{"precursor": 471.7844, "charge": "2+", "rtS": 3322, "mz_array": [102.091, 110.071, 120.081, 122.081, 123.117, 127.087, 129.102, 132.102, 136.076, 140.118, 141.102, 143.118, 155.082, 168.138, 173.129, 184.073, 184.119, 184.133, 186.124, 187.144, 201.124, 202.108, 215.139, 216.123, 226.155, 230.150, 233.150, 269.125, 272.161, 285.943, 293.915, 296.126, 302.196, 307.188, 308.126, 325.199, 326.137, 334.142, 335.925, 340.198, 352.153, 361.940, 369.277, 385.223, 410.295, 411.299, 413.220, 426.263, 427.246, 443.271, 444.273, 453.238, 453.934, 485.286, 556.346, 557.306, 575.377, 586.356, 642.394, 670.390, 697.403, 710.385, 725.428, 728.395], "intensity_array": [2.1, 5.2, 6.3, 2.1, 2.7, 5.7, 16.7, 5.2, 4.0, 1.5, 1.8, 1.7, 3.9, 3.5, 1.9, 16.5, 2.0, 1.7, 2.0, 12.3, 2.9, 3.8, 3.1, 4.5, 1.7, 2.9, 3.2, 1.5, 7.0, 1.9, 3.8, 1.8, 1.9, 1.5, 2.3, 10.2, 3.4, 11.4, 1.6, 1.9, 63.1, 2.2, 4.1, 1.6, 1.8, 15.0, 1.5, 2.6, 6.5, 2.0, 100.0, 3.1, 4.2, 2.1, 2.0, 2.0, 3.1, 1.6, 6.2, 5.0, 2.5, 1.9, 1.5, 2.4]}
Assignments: 132.102 y1 +L, 233.150 y2 +T, 575.377 y5 +TKI, 443.271 y8++ +PNV, 155.082 b2 +GP, 269.125 b3 +N, 215.139 y2-H2O, 127.087 a2
Sequence: GPNVTKITL
Match confidence: very likely
Molecular formula: C42H75N11O13
Calculated mass: 941.5546 Da
Precursor mass error: -0.4 ppm
Explained intensity: 7%
Bond coverage: 6 of 8
Protein match: Zinc finger CCCH domain-containing protein 15 (ZC3H15, Q8WU90)
Residues: 244-252
Precursor neutral mass: 941.554 Da

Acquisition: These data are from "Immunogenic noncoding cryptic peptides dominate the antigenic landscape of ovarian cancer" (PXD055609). The material is from Homo sapiens. Sample details: clinical group: metastatic ovarian cancer; extract: HLA class I immunopeptidome. The analysis was done without digesting the sample with a protease. Peptides were fragmented with HCD and the spectra were recorded on Orbitrap Eclipse.